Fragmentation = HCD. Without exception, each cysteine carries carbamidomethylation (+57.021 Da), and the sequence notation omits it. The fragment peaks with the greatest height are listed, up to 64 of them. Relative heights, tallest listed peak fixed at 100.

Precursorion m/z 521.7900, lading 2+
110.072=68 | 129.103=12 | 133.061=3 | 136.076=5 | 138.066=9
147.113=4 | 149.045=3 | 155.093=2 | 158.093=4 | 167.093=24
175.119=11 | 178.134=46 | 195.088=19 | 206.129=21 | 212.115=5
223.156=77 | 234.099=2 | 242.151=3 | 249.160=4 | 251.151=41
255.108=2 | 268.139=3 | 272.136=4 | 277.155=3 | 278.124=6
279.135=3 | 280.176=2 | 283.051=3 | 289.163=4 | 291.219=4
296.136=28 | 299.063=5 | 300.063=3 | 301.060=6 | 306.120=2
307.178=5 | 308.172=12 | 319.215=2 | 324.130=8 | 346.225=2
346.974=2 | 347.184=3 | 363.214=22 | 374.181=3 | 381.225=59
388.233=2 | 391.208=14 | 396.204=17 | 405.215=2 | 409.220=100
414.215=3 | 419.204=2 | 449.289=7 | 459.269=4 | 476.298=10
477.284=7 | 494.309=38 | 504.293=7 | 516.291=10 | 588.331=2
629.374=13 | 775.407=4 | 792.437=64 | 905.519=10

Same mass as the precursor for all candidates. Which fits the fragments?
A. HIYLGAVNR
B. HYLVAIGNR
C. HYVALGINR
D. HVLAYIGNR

Selected: A, HIYLGAVNR. Looking at matched b and y ions, we get 10 for A, 6 for B, 4 for C and 5 for D.

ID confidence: strong, 90%
Fragment assignments: 110.07 -> H immonium | 136.08 -> Y immonium | 158.09 -> y1-NH3 | 175.12 -> y1 | 223.16 -> a2 | 242.15 -> LGA internal | 251.15 -> b2 | 272.14 -> y2-NH3 | 289.16 -> y2 | 388.23 -> y3 | 396.20 -> b3-H2O | 405.22 -> YLGA internal | 414.22 -> b3 | 459.27 -> y4 | 516.29 -> y5 | 629.37 -> y6 | 775.41 -> y7-NH3 | 792.44 -> y7 | 905.52 -> y8